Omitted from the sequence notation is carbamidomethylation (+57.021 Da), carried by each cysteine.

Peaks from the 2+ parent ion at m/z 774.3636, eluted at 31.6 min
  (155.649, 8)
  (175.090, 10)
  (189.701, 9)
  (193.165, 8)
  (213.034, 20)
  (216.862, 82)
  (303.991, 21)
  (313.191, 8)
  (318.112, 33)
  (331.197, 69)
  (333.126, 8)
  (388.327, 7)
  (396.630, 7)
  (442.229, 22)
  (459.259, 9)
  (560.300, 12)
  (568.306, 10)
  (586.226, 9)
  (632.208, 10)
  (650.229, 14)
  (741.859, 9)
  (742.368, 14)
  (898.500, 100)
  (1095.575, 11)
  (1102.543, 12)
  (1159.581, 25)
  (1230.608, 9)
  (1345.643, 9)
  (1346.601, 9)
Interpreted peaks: 331.197: y3 +PSK, 459.259: y4 +Q, 560.300: y5 +T, 898.500: y8 +PQL, 1102.543: y10 +GM[Oxidation], 1159.581: y11 +G, 1230.608: y12 +A, 1345.643: y13 +D, 318.112: b3 +MAD, 650.229: b7, 313.191: y3-H2O, 442.229: y4-NH3, 1095.575: y11-CH4SO, 586.226: b7-CH4SO, 632.208: b7-H2O, 175.090: a2, 742.368: p-CH4SO^2, 568.306: internal-PQLTQ
Shortlist:
1) MADAGGM[Oxidation]PQLTQPSK [0.99]
Calculated monoisotopic mass: 1546.7120 Da | Precursor mass error: +0.4 ppm | Cleavages seen: 8 of 14 | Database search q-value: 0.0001 | Source protein: Protein NDRG2 (ndrg2, Q5PR98) | Species: Danio rerio | Observed mass: 1546.713 Da | Order not fixed by the main ion series: M1-A2, G6-M7, P8-L10, P13-K15

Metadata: Sample species: Danio rerio. Digestion of the proteins employed trypsin. Peptides were fragmented with HCD and the spectra were recorded on Q Exactive HF.